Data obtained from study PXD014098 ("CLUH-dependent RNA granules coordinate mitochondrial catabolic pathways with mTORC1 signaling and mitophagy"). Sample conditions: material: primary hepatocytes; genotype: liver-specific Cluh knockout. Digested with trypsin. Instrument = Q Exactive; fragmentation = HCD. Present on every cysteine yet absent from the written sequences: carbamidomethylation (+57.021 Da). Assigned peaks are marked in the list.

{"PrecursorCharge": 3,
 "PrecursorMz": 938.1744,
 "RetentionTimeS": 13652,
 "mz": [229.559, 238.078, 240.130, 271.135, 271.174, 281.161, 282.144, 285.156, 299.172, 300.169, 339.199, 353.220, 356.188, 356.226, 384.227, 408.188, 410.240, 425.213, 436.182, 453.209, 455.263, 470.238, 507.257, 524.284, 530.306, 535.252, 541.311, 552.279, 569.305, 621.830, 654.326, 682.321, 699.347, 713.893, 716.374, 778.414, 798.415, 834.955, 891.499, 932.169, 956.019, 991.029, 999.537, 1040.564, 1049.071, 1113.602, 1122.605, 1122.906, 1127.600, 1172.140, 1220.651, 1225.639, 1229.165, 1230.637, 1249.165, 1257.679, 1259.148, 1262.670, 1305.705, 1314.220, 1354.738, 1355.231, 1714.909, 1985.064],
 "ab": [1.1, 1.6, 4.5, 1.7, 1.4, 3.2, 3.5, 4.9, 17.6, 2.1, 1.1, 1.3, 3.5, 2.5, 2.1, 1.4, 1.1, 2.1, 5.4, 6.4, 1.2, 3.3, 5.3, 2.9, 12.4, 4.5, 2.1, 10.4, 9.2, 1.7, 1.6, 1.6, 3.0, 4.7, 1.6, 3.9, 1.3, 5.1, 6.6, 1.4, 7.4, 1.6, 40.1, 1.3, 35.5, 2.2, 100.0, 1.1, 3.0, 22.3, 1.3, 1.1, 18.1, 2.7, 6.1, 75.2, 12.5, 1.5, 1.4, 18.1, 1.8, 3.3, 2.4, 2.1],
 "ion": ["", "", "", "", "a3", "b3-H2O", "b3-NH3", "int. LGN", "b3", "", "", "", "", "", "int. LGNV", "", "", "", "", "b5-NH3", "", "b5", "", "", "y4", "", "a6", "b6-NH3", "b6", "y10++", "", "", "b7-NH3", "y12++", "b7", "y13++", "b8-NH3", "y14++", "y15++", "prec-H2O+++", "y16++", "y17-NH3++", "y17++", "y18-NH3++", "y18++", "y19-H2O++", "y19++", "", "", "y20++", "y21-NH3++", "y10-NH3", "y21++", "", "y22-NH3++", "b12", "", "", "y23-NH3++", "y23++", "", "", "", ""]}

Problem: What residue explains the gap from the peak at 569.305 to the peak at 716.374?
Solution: Spacing 147.069 -> phenylalanine (F), residue mass 147.068.

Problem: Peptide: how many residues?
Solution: Length: 25 residues.

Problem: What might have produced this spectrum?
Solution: NALGNVFVSELLEALAQLREDQQVR [near certain]

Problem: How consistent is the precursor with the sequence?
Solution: By calculation the m/z is 938.1699, which means an error of +4.8 ppm.